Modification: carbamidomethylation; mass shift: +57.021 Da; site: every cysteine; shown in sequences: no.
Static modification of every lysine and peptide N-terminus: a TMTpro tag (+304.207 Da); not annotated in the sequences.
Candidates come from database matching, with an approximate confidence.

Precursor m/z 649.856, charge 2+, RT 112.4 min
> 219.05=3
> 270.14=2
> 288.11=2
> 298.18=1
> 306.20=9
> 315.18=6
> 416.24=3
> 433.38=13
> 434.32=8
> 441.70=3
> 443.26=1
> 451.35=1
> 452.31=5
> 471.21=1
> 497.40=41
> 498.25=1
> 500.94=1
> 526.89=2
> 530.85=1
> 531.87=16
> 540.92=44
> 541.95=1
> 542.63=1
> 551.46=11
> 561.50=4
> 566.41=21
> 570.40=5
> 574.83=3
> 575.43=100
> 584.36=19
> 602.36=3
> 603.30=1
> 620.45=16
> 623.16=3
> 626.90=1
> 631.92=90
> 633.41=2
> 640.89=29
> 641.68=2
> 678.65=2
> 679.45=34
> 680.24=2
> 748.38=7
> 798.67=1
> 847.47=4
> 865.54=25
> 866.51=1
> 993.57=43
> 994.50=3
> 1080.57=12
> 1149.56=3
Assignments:
| m/z | ion |
|---|---|
| 219.05 | y2 |
| 306.20 | y3 |
| 620.45 | y5 |
| 748.38 | y6 |
| 452.31 | b1 |
| 551.46 | b2 |
| 679.45 | b3 |
| 865.54 | b4 |
| 993.57 | b5 |
| 1080.57 | b6 |
| 416.24 | y4-18 |
| 602.36 | y5-18 |
| 1149.56 | b7-18 |
| 640.89 | prec-18(2+) |
| 866.51 | b4 isotope |
| 994.50 | b5 isotope |
Rank 1: FVQWQSSI, probability 99%
Mods: only the fixed ones
Molecular formula: C55[13C]7H92N12[15N]2O16
Explained intensity: 34%
Cleavages seen: 6 of 7
Neutral mass: 1297.697 Da
Residues the ladder does not order: S7-I8

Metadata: Taxon: Mus musculus. Conditions of this sample: material: retina; mixed conditions: nine mouse strains at 4, 12 and 18 months, both sexes, plus pooled carrier channel. Protein digestion was performed with trypsin. These are CID spectra acquired on Orbitrap Eclipse. Fragments were measured at unit resolution, so match them within 0.5 m/z.